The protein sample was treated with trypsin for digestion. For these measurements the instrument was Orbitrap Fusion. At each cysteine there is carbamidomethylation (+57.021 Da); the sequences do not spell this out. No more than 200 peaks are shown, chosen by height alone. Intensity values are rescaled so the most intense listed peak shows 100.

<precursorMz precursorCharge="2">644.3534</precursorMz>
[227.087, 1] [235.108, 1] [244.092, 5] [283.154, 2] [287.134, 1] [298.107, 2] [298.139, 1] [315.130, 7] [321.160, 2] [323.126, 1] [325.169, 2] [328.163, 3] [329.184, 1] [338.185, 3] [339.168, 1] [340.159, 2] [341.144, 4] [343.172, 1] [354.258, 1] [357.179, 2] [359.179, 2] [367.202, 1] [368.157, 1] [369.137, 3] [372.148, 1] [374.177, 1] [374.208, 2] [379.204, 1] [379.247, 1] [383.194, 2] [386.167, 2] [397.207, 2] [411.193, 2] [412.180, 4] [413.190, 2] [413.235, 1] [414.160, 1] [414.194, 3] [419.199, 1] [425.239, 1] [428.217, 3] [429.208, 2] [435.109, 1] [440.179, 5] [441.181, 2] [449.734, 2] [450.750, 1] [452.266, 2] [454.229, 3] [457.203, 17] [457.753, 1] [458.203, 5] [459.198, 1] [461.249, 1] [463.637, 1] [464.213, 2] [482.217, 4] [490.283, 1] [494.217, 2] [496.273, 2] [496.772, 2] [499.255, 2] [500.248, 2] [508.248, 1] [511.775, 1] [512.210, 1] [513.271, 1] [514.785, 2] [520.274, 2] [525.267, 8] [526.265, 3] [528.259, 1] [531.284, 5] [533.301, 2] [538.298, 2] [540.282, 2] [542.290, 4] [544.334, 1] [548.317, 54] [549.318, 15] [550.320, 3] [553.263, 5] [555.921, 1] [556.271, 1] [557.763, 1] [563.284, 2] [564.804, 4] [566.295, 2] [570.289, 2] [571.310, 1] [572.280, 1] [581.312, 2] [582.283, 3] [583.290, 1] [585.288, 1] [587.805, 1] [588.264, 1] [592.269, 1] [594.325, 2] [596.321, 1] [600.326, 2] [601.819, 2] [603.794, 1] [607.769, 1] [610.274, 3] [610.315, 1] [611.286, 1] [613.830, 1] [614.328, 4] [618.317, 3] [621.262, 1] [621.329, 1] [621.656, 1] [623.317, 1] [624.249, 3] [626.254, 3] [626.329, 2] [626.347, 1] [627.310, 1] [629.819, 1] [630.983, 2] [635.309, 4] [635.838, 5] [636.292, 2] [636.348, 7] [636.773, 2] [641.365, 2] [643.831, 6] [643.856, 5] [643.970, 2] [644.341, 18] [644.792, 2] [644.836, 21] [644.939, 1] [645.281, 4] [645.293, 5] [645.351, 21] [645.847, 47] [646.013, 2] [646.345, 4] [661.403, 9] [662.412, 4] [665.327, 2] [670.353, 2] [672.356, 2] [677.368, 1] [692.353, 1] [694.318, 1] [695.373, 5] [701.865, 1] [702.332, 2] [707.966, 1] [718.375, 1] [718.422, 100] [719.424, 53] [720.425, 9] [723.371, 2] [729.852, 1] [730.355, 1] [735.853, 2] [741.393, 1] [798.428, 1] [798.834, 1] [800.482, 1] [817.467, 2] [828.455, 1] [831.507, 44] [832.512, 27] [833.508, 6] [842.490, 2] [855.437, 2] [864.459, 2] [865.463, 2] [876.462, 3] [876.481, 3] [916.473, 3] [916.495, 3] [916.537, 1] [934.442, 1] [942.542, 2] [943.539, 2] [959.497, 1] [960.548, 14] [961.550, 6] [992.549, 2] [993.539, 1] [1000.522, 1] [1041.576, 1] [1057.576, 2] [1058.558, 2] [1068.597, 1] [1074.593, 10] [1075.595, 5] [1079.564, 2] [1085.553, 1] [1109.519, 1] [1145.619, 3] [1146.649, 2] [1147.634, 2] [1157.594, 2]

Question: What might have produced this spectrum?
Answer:
1. AAANELGLPLYR	0.99

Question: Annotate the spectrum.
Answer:
m/z 244.09: int. NE
m/z 315.13: int. ANE
m/z 328.16: b4
m/z 338.19: y2
m/z 339.17: int. NEL-18
m/z 357.18: int. NEL
m/z 374.21: int. PLY
m/z 386.17: int. AANE
m/z 414.19: int. NELG
m/z 429.21: a5
m/z 440.18: b5-17
m/z 441.18: b5-17 13C
m/z 457.20: b5
m/z 458.20: b5 13C
m/z 542.29: a6
m/z 548.32: y4
m/z 549.32: y4 13C
m/z 550.32: y4 13C2
m/z 553.26: b6-17
m/z 564.80: y10-17^2
m/z 570.29: b6
m/z 600.33: y11-17^2
m/z 627.31: b7
m/z 635.84: precursor-17^2
m/z 661.40: y5
m/z 662.41: y5 13C
m/z 718.42: y6
m/z 719.42: y6 13C
m/z 720.43: y6 13C2
m/z 723.37: b8-17
m/z 831.51: y7
m/z 832.51: y7 13C
m/z 833.51: y7 13C2
m/z 942.54: y8-18
m/z 960.55: y8
m/z 961.55: y8 13C
m/z 1074.59: y9
m/z 1075.60: y9 13C
m/z 1145.62: y10

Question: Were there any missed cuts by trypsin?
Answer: No site was missed.

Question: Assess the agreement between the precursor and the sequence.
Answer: Compared with the calculated m/z (644.3564), the error amounts to -4.7 ppm.